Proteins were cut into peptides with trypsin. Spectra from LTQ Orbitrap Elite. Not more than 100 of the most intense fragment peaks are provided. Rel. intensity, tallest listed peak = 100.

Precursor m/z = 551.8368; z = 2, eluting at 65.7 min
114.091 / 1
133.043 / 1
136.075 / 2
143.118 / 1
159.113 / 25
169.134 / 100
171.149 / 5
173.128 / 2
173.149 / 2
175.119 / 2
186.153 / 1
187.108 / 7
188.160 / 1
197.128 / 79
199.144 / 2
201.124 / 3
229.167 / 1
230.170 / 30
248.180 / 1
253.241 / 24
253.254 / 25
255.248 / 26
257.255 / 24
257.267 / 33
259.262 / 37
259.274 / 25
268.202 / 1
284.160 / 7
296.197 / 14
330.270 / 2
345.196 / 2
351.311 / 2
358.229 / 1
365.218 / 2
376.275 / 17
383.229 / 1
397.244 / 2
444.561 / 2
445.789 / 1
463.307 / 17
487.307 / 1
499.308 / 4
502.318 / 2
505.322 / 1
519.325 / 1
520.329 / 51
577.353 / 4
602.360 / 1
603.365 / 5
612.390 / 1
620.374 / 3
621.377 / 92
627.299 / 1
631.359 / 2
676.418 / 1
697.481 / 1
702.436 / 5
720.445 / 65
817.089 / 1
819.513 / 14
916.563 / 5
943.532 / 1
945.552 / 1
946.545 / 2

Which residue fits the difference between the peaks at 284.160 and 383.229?
Observed 99.069, residue mass 99.068, matched to valine (V).

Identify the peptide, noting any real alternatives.
SVPVVTGSK[+229.1629] (99%)

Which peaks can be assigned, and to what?
621.38: y4
720.45: y5
520.33: y3
230.17: whole tag
159.11: a2
376.28: y1
463.31: y2
296.20: VPV internal
819.51: y6
187.11: b2
284.16: b3
916.56: y7
603.37: y4-H2O
702.44: y5-H2O
397.24: PVVT internal
365.22: b4-H2O
502.32: y3-H2O
383.23: b4

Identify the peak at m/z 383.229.
The peak at m/z 383.229 is the ion b4, which here means the first 4 residues (SVPV), charge 1+.